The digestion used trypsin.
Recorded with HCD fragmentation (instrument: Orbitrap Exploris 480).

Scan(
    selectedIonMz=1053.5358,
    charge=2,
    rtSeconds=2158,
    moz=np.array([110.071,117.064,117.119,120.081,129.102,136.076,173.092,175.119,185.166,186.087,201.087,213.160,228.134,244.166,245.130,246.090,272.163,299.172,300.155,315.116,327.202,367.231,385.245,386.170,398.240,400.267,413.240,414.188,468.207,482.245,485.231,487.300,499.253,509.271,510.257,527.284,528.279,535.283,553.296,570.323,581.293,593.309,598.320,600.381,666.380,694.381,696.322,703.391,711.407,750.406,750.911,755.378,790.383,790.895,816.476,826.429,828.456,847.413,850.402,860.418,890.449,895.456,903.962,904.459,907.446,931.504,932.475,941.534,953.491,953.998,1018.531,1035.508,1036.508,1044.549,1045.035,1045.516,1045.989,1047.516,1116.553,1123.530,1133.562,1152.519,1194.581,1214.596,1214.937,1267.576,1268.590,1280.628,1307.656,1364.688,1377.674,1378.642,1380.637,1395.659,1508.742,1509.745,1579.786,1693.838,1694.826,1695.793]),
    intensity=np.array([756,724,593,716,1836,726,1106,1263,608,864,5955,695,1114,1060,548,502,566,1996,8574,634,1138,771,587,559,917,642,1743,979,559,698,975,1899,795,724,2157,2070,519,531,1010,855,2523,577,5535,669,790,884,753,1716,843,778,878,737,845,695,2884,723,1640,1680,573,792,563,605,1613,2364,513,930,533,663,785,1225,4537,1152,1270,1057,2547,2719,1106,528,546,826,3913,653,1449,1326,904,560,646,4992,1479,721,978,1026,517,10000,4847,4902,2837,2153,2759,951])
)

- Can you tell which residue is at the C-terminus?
  Lysine, written K.

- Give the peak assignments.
  244.166 [y2 +PK] | 400.267 [y3 +R] | 487.300 [y4 +S] | 600.381 [y5 +I] | 703.391 [y6 +C] | 816.476 [y7 +L] | 931.504 [y8 +D] | 1018.531 [y9 +S] | 1133.562 [y10 +D] | 1280.628 [y11 +F] | 1395.659 [y12 +D] | 1508.742 [y13 +I] | 1579.786 [y14 +A] | 1693.838 [y15 +N] | 847.413 [y15^2+] | 903.962 [y16^2+ +L] | 953.491 [y17^2+ +V] | 201.087 [b2 +AE] | 300.155 [b3 +V] | 413.240 [b4 +L] | 527.284 [b5 +N] | 598.320 [b6 +A] | 711.407 [b7 +I] | 826.429 [b8 +D] | 129.102 [y1-H2O] | 1378.642 [y12-NH3] | 509.271 [b5-H2O] | 510.257 [b5-NH3] | 581.293 [b6-NH3] | 694.381 [b7-NH3] | 173.092 [a2] | 272.163 [a3] | 385.245 [a4] | 570.323 [a6] | 185.166 [VL-CO internal] | 186.087 [NA internal] | 213.160 [VL internal] | 228.134 [LN internal] | 299.172 [LNA internal] | 327.202 [VLN internal] | 398.240 [VLNA internal] | 120.081 [immonium F] | 904.459 [y16^2+ iso1] | 953.998 [y17^2+ iso1] | 1509.745 [y13 iso1]

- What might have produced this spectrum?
  AEVLNAIDFDSDLCISRPK 0.99

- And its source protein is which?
  Methionine--tRNA ligase (Amuc_2103, B2UPN4), residues 201 to 219.

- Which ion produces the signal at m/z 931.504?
  At m/z 931.504 the ion is y8, which denotes the last 8 residues (DLCISRPK), charge 1+.